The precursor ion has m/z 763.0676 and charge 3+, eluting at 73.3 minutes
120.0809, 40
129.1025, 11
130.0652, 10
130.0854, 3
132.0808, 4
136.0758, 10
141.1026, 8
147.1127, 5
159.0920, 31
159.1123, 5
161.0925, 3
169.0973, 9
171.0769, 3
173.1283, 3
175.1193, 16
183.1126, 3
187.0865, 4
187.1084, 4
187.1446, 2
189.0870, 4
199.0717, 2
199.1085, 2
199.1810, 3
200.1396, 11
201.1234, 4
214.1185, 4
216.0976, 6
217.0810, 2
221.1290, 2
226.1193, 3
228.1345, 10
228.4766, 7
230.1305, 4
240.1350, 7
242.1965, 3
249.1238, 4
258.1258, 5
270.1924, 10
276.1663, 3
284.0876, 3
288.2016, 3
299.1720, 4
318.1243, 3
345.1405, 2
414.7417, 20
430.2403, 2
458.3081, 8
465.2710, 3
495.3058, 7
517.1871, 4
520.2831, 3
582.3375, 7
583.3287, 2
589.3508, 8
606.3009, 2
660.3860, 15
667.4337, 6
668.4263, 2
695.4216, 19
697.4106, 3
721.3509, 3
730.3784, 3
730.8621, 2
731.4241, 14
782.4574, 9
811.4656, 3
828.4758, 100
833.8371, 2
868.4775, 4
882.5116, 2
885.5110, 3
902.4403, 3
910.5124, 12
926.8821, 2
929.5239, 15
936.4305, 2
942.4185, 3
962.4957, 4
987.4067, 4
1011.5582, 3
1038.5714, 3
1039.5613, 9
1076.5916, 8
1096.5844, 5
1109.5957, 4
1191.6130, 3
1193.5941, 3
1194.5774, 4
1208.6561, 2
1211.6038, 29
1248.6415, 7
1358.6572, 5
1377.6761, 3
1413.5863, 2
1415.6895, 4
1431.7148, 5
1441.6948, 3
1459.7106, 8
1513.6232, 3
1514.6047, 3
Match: RLPQSLSQEGDFTPAAMGLLR (99%)
PTMs: none | Chemical formula: C99H163N29O31S | Intensity explained: 67% | Bond coverage: 17 of 20 | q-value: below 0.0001 | Source protein: Zinc finger protein 16 (ZNF16, P17020) | Taxon: Homo sapiens | Residues the ladder does not order: R1-L2, P3-Q4, G18-L19
Assignments: immonium F 120.0809, PA-CO internal 141.1026, PA internal 169.0973, SL-CO internal 173.1283, y1 175.1193, SL-H2O internal 183.1126, TP internal 199.1085, SL internal 201.1234, QS internal 216.0976, FT-CO internal 221.1290, PQ internal 226.1193, PAA internal 240.1350, a2 242.1965, FT internal 249.1238, b2 270.1924, y2 288.2016, SQE internal 345.1405, y8^2 414.7417, y4 458.3081, y9^2 465.2710, b4 495.3058, b9^2 520.2831, b5 582.3375, y5 589.3508, b11^2 606.3009, y6 660.3860, b6 695.4216, b13-H2O^2 721.3509, y7 731.4241, b7 782.4574, y8 828.4758, a8 882.5116, b8 910.5124, y9 929.5239, a9 1011.5582, b9 1039.5613, y10 1076.5916, b10 1096.5844, y11 1191.6130, b11-H2O 1193.5941, b11-NH3 1194.5774, b11 1211.6038, y12 1248.6415, b12 1358.6572, y13 1377.6761, a13 1431.7148, b13-H2O 1441.6948, b13 1459.7106

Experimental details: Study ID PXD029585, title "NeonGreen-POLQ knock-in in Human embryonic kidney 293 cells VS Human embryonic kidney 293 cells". Species of origin: Homo sapiens. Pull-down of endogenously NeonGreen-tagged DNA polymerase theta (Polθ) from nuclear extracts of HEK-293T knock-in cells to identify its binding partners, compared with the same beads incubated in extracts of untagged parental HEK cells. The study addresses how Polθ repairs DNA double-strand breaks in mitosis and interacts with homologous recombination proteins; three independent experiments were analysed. Conditions of this sample: strain: HEK-293T; material: nuclear extract; extract: mNeonGreen-Trap immunoprecipitation. Protease used: trypsin. Instrument and fragmentation method: Orbitrap Exploris 480, HCD.